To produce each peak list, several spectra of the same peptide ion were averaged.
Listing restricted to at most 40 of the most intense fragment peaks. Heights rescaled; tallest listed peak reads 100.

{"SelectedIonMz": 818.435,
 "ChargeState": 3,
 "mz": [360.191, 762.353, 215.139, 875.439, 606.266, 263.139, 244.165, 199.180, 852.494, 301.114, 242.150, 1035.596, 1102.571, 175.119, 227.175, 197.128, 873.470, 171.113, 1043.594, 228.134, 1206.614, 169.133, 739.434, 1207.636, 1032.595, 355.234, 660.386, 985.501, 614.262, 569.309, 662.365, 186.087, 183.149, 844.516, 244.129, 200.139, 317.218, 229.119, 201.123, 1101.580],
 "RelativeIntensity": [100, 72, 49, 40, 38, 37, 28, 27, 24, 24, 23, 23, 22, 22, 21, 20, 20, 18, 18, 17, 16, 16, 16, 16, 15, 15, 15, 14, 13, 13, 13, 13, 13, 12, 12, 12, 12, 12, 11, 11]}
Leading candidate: VAALVGEVLPDGMVNIIGVGSCPSR [0.90]
Formula: C106H181N29O33S2 | Bond coverage: 9 of 24 | Protein match: Cell division protein FtsA (ftsA, P0ABH0)
Peak assignments: 171.113 = b2 | 175.119 = y1 | 242.150 = b3 | 244.129 = internal-VGS | 355.234 = b4 | 606.266 = y6 | 614.262 = internal-PDGMVN | 739.434 = b8 | 762.353 = y8 | 875.439 = y9 | 1102.571 = y11

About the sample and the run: The sample material stems from Escherichia coli. Spectra were acquired by HCD fragmentation.